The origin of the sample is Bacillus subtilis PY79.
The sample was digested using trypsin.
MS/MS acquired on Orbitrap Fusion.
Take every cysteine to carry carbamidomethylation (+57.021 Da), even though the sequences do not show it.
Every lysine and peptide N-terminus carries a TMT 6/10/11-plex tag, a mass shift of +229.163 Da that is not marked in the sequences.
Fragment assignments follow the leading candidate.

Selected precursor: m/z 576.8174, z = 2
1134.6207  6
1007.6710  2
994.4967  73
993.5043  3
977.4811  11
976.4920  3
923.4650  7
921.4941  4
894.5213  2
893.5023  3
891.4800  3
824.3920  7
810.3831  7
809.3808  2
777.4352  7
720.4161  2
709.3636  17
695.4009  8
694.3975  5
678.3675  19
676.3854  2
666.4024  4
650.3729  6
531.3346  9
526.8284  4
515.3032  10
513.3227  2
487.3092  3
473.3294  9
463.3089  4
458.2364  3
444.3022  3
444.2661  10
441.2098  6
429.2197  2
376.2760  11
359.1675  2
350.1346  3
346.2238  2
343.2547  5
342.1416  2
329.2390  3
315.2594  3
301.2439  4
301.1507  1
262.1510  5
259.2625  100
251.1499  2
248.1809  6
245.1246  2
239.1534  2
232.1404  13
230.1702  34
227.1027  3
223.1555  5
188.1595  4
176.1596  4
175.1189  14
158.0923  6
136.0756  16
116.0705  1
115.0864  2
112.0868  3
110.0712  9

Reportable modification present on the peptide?
No modification to report.

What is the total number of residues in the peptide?
The peptide has 8 residues.

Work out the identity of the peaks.
m/z 230.1702: intact tag
m/z 678.3675: b4
m/z 709.3636: y6
m/z 136.0756: immonium Y
m/z 175.1189: y1
m/z 515.3032: b3
m/z 444.2661: b2
m/z 824.3920: y7
m/z 777.4352: b5
m/z 650.3729: a4
m/z 158.0923: y1-NH3
m/z 262.1510: y2
m/z 301.2439: a1
m/z 891.4800: b6
m/z 112.0868: immonium R-NH3
m/z 350.1346: int DAY
m/z 458.2364: y4-NH3
m/z 329.2390: b1
m/z 487.3092: a3
m/z 359.1675: y3-NH3
m/z 245.1246: y2-NH3
m/z 301.1507: int VNS

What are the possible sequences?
{"VDAYVNSR": 0.90}

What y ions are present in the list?
y1, y2, y6 and y7.

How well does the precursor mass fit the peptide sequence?
Error +5.6 ppm vs. calculated m/z 576.8142.